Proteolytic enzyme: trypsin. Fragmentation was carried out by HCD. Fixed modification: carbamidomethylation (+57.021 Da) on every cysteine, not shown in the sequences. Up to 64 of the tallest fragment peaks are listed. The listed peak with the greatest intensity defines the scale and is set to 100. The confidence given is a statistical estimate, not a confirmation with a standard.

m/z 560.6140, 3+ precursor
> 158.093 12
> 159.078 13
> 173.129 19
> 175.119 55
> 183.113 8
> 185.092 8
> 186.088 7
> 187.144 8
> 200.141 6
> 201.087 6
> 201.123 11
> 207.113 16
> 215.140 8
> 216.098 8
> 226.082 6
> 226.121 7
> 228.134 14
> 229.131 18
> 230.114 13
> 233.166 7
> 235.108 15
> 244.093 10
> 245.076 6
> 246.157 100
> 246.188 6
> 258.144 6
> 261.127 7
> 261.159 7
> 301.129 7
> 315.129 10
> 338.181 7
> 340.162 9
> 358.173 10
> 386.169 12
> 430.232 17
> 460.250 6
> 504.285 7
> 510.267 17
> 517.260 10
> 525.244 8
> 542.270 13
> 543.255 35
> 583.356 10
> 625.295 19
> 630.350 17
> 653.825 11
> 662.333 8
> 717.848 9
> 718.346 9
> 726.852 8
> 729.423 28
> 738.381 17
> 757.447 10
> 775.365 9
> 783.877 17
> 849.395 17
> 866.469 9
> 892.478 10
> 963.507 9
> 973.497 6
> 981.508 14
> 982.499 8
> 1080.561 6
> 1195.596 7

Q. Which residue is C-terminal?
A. R, arginine.

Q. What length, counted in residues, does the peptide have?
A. 14 residues long.

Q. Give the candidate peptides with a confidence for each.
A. {"INEQDVDKIDTAYR": "very high, 99%"}

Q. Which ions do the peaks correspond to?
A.
158.093  y(1)-NH3
175.119  y(1)
200.141  a(2)
228.134  b(2)
338.181  y(2)
510.267  y(4)
625.295  y(5)
653.825  y(11)-NH3++
662.333  y(11)++
717.848  y(12)-H2O++
718.346  y(12)-NH3++
726.852  y(12)++
738.381  y(6)
775.365  y(13)-NH3++
783.877  y(13)++
866.469  y(7)
963.507  y(8)-H2O
981.508  y(8)
1080.561  y(9)
1195.596  y(10)

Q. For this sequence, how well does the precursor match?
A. The calculated m/z is 560.6127, so the error is +2.3 ppm.

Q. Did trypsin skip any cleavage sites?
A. 1; cleavage was missed after K8.

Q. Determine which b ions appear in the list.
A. b2.

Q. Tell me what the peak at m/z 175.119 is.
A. That peak, m/z 175.119, is y(1): the last residue (R), charge 1+.